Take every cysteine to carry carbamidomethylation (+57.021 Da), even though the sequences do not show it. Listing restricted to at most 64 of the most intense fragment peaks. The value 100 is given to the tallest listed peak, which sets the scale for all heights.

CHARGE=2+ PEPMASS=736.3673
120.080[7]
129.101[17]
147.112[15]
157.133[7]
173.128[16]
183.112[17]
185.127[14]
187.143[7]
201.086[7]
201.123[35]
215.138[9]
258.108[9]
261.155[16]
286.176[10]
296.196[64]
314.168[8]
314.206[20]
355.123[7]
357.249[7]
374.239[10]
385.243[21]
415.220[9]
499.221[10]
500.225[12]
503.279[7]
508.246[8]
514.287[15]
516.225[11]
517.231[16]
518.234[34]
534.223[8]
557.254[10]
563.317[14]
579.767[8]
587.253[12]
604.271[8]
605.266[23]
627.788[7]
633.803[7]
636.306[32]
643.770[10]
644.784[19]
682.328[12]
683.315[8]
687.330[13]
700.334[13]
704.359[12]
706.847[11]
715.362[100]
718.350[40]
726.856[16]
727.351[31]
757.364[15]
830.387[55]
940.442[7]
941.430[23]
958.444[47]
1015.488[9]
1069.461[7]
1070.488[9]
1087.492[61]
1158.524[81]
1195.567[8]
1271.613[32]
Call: VTLAEQDPDELNK
Chance of being right: 99%
Modifications: none
Backbone bonds with an ion: 10 of 12
Precursor neutral mass: 1470.720 Da
Matched peaks:
129.101 y1-H2O
147.112 y1
157.133 internal-LA-CO
173.128 a2
183.112 b2-H2O
185.127 internal-LA
187.143 internal-TL-CO
201.086 internal-AE
201.123 b2
215.138 internal-TL
258.108 internal-EQ
261.155 y2
286.176 internal-TLA
296.196 b3-H2O
314.168 internal-LAE
314.206 b3
357.249 a4
374.239 y3
385.243 b4
415.220 internal-TLAE
503.279 y4
514.287 b5
579.767 y10 2+
627.788 y11-NH3 2+
636.306 y11 2+
715.362 y6
727.351 parent-H2O 2+
757.364 b7
830.387 y7
940.442 y8-H2O
941.430 y8-NH3
958.444 y8
1069.461 y9-H2O
1087.492 y9
1158.524 y10
1271.613 y11

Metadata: The data were collected using HCD fragmentation. The peptides are synthetic standards.